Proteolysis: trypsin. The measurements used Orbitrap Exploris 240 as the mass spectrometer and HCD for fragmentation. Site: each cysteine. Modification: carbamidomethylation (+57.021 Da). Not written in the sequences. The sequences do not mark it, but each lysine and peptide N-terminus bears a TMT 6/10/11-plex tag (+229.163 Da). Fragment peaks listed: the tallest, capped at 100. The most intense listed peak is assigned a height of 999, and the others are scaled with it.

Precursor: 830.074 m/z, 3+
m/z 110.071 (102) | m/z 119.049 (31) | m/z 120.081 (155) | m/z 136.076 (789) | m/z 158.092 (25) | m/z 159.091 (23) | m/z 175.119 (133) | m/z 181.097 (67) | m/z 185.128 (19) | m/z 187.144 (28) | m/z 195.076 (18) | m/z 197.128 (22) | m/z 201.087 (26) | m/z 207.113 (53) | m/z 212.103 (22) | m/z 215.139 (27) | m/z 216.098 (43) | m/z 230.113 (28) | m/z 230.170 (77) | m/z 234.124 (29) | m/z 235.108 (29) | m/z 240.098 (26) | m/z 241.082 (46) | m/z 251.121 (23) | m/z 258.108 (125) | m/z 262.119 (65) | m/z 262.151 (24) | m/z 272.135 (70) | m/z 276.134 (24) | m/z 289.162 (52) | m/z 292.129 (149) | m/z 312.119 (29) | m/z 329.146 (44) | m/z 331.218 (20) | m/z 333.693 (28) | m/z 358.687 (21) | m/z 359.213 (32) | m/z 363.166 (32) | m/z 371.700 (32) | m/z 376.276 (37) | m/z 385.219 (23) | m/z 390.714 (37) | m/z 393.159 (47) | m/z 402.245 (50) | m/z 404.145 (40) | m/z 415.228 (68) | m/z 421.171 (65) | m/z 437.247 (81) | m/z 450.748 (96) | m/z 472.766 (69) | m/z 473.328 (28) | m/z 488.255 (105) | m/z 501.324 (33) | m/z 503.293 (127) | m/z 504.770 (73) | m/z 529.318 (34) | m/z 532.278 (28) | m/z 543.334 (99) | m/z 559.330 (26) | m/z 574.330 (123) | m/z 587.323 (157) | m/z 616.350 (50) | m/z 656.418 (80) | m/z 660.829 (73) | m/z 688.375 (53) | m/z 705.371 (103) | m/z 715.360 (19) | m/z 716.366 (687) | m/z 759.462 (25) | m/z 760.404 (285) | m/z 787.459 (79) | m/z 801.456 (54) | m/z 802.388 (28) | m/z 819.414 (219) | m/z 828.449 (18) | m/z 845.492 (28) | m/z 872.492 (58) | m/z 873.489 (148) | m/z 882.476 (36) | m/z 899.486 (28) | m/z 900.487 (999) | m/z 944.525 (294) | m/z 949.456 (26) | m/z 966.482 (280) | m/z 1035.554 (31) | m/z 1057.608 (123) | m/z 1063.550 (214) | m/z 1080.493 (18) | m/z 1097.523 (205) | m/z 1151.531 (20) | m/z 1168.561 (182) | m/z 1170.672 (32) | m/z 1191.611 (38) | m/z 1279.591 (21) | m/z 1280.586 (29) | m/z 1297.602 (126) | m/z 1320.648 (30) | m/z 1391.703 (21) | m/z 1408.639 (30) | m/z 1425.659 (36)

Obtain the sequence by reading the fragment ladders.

Neutral mass 2487.200 Da (precursor m/z 830.074, 3+).

Take water plus a proton (19.018) as the start and read the y series from the C-terminus:
y1 175.119: +156.101 = R
y2 289.162: +114.043 = N
y3 402.245: +113.083 = L/I
y4 503.293: +101.048 = T
y5 574.330: +71.037 = A
y6 705.371: +131.041 = M
y7 819.414: +114.043 = N
y8 966.482: +147.068 = F
y9 1097.523: +131.041 = M
y10 1168.561: +71.038 = A
y11 1297.602: +129.041 = E
y12 1425.659: +128.057 = Q
MH+ minus the last y ion: 1062.55 = a gap that this step does not resolve

b-ion series, N-terminus onward, starting at 1.007 (a proton):
b1 359.213: +358.206 = E with the terminal +229.16
b2 488.255: +129.042 = E
b3 587.323: +99.068 = V
b4 716.366: +129.043 = E
b6 900.487: +184.121 = possibly A + L/I
b7 1063.550: +163.063 = Y
b8 1191.611: +128.061 = Q
b9 1320.648: +129.037 = E

These singly charged ions give only part of the sequence: EEVE<gap 184.121>YQEAMFNMATLNR. I and L are not distinguished.

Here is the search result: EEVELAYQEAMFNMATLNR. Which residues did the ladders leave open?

184.121 Da is LA, whose residues add up to 184.121.
Total: 2487.198 Da calculated, 2487.200 Da from the precursor.

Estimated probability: 99%
Fragment ions: b6 at 900.487, imm Y at 136.076, b4 at 716.366, y8 at 966.482, y7 at 819.414, b7 at 1063.550, y9 at 1097.523, y10 at 1168.561, b3 at 587.323, imm F at 120.081, int YQ at 292.129, y1 at 175.119, y4 at 503.293, y11 at 1297.602, int QE at 258.108, y5 at 574.330, b2 at 488.255, y6 at 705.371, tag ion at 230.170, y2-NH3 at 272.135, int FN at 262.119, int YQE at 421.171, a6 at 872.492, int AY-CO at 207.113, a4 at 688.375, y2 at 289.162, y3 at 402.245, int MFN at 393.159, int QEA at 329.146, b8 at 1191.611, y12 at 1425.659, b6-H2O at 882.476, b1 at 359.213, int AYQ at 363.166, a7 at 1035.554, b9 at 1320.648, y12-NH3 at 1408.639, int AY at 235.108, int FN-CO at 234.124, y11-NH3 at 1280.586, int TL-CO at 187.144, y7-NH3 at 802.388, int QE-CO at 230.113, int TL at 215.139, a3 at 559.330, int QE-H2O at 240.098, y8-NH3 at 949.456, int EA at 201.087, y1-NH3 at 158.092, y3-NH3 at 385.219, int TL-H2O at 197.128, y11-H2O at 1279.591, a1 at 331.218, y10-NH3 at 1151.531, int LA at 185.128, y9-NH3 at 1080.493